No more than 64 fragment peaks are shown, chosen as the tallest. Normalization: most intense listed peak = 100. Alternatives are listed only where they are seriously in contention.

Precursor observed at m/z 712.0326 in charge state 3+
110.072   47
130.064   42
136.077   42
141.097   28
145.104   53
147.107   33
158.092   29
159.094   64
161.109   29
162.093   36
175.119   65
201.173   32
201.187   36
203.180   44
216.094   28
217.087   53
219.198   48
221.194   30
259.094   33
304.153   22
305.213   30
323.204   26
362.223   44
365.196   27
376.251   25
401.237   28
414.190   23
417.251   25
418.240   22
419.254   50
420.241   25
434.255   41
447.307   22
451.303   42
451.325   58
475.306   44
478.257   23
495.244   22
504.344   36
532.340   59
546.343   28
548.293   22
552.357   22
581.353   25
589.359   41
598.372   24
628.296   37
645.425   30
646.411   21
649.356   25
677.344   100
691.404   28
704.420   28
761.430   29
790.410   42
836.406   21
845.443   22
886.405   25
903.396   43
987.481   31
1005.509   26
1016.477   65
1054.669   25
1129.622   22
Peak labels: 158.092 y1-17, 175.119 y1, 305.213 whole tag, 417.251 y3, 434.255 b1, 548.293 b2, 628.296 y5-18, 649.356 a3, 677.344 b3, 790.410 b4, 886.405 y7-17, 1005.509 b6
Peptide call: [iTRAQ8plex]-ENELQSIIQENDELR (prob. 98%)
Explained intensity: 21%
Bond coverage: 7 of 14
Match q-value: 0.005
Protein's organism: Arachis hypogaea
Measured neutral mass: 2133.076 Da
Order taken from the database: Q5-S6, I7-D12, E13-L14

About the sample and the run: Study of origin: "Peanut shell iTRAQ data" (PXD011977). The specimen is from Arachis hypogaea. The sample: run type: fraction series; material: shell; extract: high-pH reversed-phase peptide fraction; itraq channels: mixed treatment conditions. Protease for the digest: trypsin. Data were collected on TripleTOF 5600.